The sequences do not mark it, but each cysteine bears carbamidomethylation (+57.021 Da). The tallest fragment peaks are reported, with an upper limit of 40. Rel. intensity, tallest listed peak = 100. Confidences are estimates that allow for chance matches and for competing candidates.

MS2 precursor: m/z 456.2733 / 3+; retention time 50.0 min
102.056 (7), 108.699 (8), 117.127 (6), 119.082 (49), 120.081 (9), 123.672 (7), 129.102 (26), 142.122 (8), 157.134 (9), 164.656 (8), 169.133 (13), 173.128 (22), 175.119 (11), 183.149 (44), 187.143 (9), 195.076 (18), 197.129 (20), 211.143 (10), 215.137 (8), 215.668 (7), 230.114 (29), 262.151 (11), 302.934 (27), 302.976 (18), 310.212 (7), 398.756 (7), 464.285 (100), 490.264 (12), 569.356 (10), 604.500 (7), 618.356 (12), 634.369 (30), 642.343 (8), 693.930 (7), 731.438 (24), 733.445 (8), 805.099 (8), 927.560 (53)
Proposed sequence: TQPIPVLKVESR
Confidence: 0.99
Modified residues: none; Theoretical neutral mass: 1365.7980 Da; Precursor error: +0.1 ppm; Share of listed intensity explained: 41%; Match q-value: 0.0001; Source protein: Lysine-specific demethylase 9 (RSBN1, Q5VWQ0); Location: 774-785; Organism: Homo sapiens; Order not fixed by the main ion series: T1-Q2, P3-I4, P5-V6, V9-E10
Annotated peaks: 102.056 -> imm E; 175.119 -> y1; 230.114 -> b2; 262.151 -> y2; 310.212 -> int IPV; 464.285 -> y8++; 490.264 -> y4; 569.356 -> y10++; 618.356 -> y5; 731.438 -> y6; 927.560 -> y8

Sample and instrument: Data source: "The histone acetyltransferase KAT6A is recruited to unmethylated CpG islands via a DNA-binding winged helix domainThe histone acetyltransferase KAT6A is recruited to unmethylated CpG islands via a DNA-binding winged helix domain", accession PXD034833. The analysed material came from Homo sapiens. Sample conditions: strain: HEK293; material: cells; extract: FLAG immunoprecipitation. Digestion of the proteins employed trypsin. Fragment spectra were generated by HCD and measured on Q Exactive HF.